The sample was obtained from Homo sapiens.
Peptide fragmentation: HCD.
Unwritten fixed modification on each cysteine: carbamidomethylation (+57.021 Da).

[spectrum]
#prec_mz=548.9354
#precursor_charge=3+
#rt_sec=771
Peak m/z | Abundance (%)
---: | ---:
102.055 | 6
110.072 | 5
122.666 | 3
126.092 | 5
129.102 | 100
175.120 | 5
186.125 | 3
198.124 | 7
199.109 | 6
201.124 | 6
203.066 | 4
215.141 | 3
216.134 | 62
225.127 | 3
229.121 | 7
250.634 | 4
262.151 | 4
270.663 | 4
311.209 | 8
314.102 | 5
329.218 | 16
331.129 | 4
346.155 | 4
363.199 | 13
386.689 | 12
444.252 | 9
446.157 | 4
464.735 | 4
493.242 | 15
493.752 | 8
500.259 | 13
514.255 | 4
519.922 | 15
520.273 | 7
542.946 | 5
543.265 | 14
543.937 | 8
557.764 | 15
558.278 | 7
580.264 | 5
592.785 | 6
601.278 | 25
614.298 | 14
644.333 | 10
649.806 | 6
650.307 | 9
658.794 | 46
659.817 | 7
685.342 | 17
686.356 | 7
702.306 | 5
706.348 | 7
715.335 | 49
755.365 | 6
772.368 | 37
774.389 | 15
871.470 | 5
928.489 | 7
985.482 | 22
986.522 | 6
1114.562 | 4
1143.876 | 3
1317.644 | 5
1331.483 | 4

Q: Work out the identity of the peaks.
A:
175.120	y1
262.151	y2
363.199	y3
500.259	y4
250.634	y4²⁺
614.298	y5
685.342	y6
772.368	y7
386.689	y7²⁺
464.735	y9²⁺
985.482	y10
493.242	y10²⁺
557.764	y11²⁺
601.278	y12²⁺
658.794	y13²⁺
715.335	y14²⁺
519.922	y15³⁺
216.134	b2
329.218	b3
444.252	b4
198.124	b2-H2O
199.109	b2-NH3
311.209	b3-H2O
514.255	b5-NH3
543.265	parent-NH3³⁺
201.124	internal-ID-CO
203.066	internal-DS
229.121	internal-ID
102.055	imm E
110.072	imm H

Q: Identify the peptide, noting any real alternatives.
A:
* SKIDSEGGVSANHTSR (0.99)